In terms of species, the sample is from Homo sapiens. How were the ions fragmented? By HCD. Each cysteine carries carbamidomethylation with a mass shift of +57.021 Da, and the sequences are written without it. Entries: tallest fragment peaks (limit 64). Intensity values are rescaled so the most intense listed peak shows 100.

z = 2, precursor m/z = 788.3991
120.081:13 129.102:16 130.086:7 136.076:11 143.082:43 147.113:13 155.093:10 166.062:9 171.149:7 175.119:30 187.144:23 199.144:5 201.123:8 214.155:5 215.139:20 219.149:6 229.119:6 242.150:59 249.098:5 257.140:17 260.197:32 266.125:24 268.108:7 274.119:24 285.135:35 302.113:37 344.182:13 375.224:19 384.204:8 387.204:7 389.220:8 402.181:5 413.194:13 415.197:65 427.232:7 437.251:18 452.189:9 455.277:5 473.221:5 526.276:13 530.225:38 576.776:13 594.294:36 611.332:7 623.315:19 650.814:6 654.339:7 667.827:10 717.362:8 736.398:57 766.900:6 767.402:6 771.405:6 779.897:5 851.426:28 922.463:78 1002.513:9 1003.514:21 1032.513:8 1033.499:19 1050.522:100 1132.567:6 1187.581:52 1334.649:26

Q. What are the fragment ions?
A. 175.119 y1 +R | 437.251 y3 +YV | 623.315 y5 +GE | 736.398 y6 +I | 851.426 y7 +D | 922.463 y8 +A | 1050.522 y9 +Q | 1187.581 y10 +H | 594.294 y10^2 | 1334.649 y11 +F | 667.827 y11^2 | 717.362 y12^2 +V | 143.082 b1 +(+43.01)-V | 242.150 b2 +V | 389.220 b3 +F | 526.276 b4 +H | 654.339 b5 +Q | 1032.513 y9-H2O | 1033.499 y9-NH3 | 214.155 a2 | 201.123 DI-CO internal | 229.119 DI internal | 257.140 FH-CO internal | 266.125 HQ internal | 285.135 FH internal | 384.204 VFH internal | 413.194 FHQ internal | 452.189 HQAD internal | 120.081 Imm-F | 136.076 Imm-Y

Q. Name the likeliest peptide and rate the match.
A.
#1 (+43.01)-VVFHQADIGEYVR 0.99

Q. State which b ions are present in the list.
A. b1, b2, b3, b4 and b5.

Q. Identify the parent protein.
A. 60S ribosome subunit biogenesis protein NIP7 homolog (NIP7, Q9Y221), residues 162 to 174.

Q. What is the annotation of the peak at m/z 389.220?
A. The peak at m/z 389.220 is the ion b3, which here means the first 3 residues (VVF), charge 1+.